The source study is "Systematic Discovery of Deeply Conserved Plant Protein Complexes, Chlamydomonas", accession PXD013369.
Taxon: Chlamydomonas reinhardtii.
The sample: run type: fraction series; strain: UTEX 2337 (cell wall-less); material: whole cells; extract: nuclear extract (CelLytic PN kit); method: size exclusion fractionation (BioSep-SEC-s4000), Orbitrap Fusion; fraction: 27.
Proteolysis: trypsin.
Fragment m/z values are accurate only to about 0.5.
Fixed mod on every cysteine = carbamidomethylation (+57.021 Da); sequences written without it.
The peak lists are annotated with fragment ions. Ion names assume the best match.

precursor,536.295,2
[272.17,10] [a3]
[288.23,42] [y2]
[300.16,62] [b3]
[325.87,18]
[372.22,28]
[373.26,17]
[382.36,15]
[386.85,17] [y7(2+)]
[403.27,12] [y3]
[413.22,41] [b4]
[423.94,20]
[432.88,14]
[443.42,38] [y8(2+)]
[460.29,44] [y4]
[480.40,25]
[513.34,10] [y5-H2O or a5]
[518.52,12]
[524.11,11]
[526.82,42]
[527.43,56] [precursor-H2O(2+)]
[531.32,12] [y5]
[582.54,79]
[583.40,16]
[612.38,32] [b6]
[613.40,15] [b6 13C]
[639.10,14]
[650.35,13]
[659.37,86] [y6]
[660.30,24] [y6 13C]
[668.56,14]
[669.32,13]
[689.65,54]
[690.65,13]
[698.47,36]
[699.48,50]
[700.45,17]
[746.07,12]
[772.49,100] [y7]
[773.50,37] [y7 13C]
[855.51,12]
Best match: DAIIQAGDLR - 99%
PTMs: none | Monoisotopic mass: 1070.5720 Da | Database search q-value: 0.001